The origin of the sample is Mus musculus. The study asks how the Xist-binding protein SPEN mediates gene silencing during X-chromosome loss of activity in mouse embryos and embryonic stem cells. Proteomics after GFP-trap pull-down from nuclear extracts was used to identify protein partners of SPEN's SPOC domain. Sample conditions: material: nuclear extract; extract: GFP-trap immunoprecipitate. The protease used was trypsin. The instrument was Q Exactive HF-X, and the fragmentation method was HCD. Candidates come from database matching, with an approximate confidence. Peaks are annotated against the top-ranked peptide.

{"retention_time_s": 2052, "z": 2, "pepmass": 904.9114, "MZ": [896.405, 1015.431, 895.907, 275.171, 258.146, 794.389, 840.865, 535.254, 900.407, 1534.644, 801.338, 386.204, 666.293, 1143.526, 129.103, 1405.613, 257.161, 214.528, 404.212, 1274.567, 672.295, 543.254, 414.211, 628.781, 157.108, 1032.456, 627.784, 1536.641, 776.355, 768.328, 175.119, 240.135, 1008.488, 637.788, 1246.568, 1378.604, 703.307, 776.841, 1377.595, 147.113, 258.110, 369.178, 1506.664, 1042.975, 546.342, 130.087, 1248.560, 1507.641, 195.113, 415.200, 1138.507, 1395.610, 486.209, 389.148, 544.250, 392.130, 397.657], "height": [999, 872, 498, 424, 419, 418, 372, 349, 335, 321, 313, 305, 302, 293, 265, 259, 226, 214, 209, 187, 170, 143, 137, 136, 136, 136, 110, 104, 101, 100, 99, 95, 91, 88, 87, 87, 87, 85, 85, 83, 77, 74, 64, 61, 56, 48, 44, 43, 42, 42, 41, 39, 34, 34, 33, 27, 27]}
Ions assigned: [(129.103, "y1-H2O"), (130.087, "y1-NH3"), (147.113, "y1"), (257.161, "y2-H2O"), (258.110, "internal-QE"), (258.146, "y2-NH3"), (275.171, "y2"), (386.204, "y3-H2O"), (389.148, "internal-MEQ"), (392.130, "internal-MME"), (404.212, "y3"), (414.211, "b3"), (535.254, "y4"), (543.254, "b4"), (628.781, "b10-H2O++"), (637.788, "b10++"), (666.293, "y5"), (672.295, "b5"), (703.307, "b11++"), (794.389, "y6"), (801.338, "b6"), (895.907, "parent-H2O++"), (896.405, "parent-NH3++"), (900.407, "b7"), (1008.488, "y8"), (1015.431, "b8"), (1143.526, "b9"), (1246.568, "a10"), (1248.560, "y10-H2O"), (1274.567, "b10"), (1377.595, "y11-H2O"), (1378.604, "y11-H2O 13C"), (1395.610, "y11"), (1405.613, "b11"), (1506.664, "a12"), (1507.641, "y12-NH3"), (1534.644, "b12")]
Shortlist:
1. RQEEEEVDKMMEQK - near certain, 99%
Monoisotopic mass: 1807.8080 Da
Share of listed intensity explained: 81%
Bonds covered: 11 of 13
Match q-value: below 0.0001
Protein's organism: Mus musculus
Residues the ladder does not order: R1-E3